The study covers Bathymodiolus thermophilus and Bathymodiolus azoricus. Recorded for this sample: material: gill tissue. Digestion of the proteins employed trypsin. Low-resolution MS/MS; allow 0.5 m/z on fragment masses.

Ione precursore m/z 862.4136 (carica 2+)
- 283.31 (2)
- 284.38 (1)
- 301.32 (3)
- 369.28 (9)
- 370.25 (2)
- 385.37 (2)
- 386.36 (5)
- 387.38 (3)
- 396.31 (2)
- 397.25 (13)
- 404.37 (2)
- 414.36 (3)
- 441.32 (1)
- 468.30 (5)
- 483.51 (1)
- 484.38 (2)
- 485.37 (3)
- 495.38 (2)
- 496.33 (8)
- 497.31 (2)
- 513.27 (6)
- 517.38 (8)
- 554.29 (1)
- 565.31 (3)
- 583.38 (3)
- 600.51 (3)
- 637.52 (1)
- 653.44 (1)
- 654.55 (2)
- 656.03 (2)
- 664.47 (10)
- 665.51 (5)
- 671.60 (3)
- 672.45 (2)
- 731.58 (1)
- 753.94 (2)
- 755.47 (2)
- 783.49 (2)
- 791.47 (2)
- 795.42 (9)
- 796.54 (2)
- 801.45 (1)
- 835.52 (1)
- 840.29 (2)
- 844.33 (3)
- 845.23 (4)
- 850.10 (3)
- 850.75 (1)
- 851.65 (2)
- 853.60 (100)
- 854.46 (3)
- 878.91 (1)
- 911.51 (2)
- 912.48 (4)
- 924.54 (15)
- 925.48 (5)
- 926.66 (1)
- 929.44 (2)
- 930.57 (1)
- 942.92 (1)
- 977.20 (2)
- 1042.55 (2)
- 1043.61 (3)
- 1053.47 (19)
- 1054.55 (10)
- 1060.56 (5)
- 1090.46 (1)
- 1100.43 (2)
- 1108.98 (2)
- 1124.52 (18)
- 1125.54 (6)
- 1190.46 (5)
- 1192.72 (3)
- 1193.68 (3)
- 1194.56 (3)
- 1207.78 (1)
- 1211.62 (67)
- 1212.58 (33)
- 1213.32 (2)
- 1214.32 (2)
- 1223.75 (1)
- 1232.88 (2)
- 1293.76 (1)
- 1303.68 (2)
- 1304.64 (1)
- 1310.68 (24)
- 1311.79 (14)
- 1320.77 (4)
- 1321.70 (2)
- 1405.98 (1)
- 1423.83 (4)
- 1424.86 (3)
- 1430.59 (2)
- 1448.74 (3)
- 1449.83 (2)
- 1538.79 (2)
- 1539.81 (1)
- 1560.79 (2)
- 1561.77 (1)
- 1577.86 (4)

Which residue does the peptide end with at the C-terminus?
Lysine, i.e. K.

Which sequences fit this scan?
QGDIVSAEEMFLQEK, probability 0.99

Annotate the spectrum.
b4-NH3 397.25, b4 414.36, a5 485.37, b5-H2O 495.38, b5-NH3 496.33, b5-NH3 isotope 497.31, b5 513.27, y4 517.38, b6-NH3 583.38, y11^2+ 656.03, y5 664.47, y5 isotope 665.51, b8-NH3 783.49, y6 795.42, y6 isotope 796.54, precursor-H2O^2+ 853.60, b9-H2O 911.51, b9-NH3 912.48, y7 924.54, y7 isotope 925.48, b10-NH3 1043.61, y8 1053.47, y8 isotope 1054.55, b10 1060.56, y9 1124.52, y9 isotope 1125.54, b11-NH3 1190.46, y10 1211.62, y10 isotope 1212.58, y11 1310.68, y11 isotope 1311.79, b12 1320.77, b12 isotope 1321.70, y12 1423.83, y12 isotope 1424.86, b13 1448.74, b13 isotope 1449.83

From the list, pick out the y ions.
y4, y5, y6, y7, y8, y9, y10, y11 and y12.

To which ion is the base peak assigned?
m/z 853.60: precursor-H2O^2+, the whole peptide after loss of water.

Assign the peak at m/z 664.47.
Assignment for m/z 664.47: y5, i.e. the last 5 residues (FLQEK), charge 1+.